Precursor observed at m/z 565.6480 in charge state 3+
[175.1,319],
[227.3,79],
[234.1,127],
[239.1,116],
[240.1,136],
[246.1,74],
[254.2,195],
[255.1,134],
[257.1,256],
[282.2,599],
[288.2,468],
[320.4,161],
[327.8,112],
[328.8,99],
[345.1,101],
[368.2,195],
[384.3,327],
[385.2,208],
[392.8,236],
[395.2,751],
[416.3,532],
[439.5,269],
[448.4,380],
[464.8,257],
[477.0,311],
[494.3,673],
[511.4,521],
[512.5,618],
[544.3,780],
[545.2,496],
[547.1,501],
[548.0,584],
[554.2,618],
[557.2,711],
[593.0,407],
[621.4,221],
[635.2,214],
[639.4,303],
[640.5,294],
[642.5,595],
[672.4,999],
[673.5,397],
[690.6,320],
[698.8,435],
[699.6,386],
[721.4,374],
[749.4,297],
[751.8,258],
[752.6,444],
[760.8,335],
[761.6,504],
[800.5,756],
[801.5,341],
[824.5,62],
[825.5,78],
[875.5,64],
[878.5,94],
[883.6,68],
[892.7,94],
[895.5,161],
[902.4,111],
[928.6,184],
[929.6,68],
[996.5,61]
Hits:
- [Carbamidomethyl]-QLLVQQQQQQQLR | tentative
Fragment ions:
* 175.1 = y1+
* 288.2 = y2+
* 320.4 = b5++
* 384.3 = a3+ or b6++
* 416.3 = y3+
* 439.5 = b7-H2O++
* 448.4 = b7++
* 464.8 = y7++
* 511.4 = b4+
* 512.5 = b8++
* 544.3 = y4+
* 593.0 = y9++
* 621.4 = b5-H2O+
* 639.4 = b5+
* 642.5 = y10++
* 672.4 = y5+
* 673.5 = y5+ 13C
* 698.8 = y11++
* 760.8 = b12++
* 800.5 = y6+
* 801.5 = y6+ 13C
* 878.5 = b7-NH3+
* 895.5 = b7+
* 928.6 = y7+
* 929.6 = y7+ 13C

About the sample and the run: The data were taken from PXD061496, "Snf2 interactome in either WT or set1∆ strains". The sample is from Saccharomyces cerevisiae. The peptides result from digestion with trypsin. Instrument of acquisition: Orbitrap Fusion. Fragment tolerance: 0.5 m/z.